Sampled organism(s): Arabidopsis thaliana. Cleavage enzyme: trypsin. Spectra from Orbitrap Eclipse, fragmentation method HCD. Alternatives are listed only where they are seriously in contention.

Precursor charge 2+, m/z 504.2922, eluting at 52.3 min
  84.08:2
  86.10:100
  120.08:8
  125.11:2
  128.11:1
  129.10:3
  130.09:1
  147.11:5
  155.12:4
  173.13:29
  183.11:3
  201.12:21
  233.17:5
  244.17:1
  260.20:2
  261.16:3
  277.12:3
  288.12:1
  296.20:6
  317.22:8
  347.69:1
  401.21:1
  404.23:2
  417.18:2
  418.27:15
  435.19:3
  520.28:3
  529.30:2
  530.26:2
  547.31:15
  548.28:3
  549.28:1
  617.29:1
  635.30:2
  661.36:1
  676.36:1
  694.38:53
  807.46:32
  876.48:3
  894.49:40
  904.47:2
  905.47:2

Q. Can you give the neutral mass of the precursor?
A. Taking the proton mass 1.00728 off the m/z and then multiplying by 2 gives 1006.570 Da.

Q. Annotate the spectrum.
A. y1 at 147.11 | y2 at 260.20 | y3 at 317.22 | y4 at 418.27 | y5 at 547.31 | y6 at 694.38 | y6^2 at 347.69 | y7 at 807.46 | y7^2 at 404.23 | y8 at 894.49 | b2 at 201.12 | y1-18 at 129.10 | y1-17 at 130.09 | y5-18 at 529.30 | y6-18 at 676.36 | y8-18 at 876.48 | b2-18 at 183.11 | b3-18 at 296.20 | a2 at 173.13 | internal IF-28 at 233.17 | internal IF at 261.16 | internal FE at 277.12 | internal ETG at 288.12 | internal FETG at 435.19 | K-17 immonium at 84.08 | L/I immonium at 86.10 | F immonium at 120.08

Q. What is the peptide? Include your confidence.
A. LSIFETGIK (0.99)

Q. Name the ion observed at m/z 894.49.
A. Ion y8 is the peak at m/z 894.49: the last 8 residues (SIFETGIK), charge 1+.

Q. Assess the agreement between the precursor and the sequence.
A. Calculated m/z: 504.2922; error: 0.0 ppm.

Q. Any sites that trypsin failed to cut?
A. None were missed.

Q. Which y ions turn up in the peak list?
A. y1, y2, y3, y4, y5, y6, y7 and y8.